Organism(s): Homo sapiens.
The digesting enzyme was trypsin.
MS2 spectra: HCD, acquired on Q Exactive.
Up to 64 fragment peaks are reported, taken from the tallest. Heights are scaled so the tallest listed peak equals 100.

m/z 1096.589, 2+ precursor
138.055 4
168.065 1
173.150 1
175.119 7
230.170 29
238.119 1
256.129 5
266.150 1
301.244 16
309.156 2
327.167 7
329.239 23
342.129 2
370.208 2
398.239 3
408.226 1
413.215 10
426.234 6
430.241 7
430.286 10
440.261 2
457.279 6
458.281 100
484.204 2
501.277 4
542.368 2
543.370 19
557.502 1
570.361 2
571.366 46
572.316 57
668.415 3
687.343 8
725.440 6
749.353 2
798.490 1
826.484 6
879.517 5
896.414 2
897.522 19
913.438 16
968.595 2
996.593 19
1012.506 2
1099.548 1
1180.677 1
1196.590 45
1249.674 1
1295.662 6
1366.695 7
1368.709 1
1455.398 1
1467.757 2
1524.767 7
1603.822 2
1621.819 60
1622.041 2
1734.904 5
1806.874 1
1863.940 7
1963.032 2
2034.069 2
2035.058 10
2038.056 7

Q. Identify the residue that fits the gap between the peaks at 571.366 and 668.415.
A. For a gap of 97.049, the match is proline (P), with residue mass 97.053.

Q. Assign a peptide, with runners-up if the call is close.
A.
* [TMT6plex]-VELPGTAVPSVPEDAAPASR, probability 0.99

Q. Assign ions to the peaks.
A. y_1+ at 175.119, tag ion at 230.170, int(PGT-H2O) at 238.119, int(PGT) at 256.129, a_1+ at 301.244, int(PGTA) at 327.167, b_1+ at 329.239, int(PED) at 342.129, y_4-NH3+ at 413.215, int(PGTAV) at 426.234, y_4+ at 430.241, a_2+ at 430.286, b_2+ at 458.281, int(PEDAA) at 484.204, y_5+ at 501.277, a_3+ at 543.370, b_3+ at 571.366, y_6+ at 572.316, b_4+ at 668.415, y_7+ at 687.343, b_5+ at 725.440, a_6+ at 798.490, b_6+ at 826.484, b_7-H2O+ at 879.517, y_9-NH3+ at 896.414, b_7+ at 897.522, y_9+ at 913.438, a_8+ at 968.595, b_8+ at 996.593, y_10+ at 1012.506, y_11+ at 1099.548, b_10+ at 1180.677, y_12+ at 1196.590, y_13+ at 1295.662, y_14+ at 1366.695, y_15+ at 1467.757, y_16+ at 1524.767, y_17+ at 1621.819, y_18+ at 1734.904, y_19+ at 1863.940

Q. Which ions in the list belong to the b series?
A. b1, b2, b3, b4, b5, b6, b7, b8 and b10.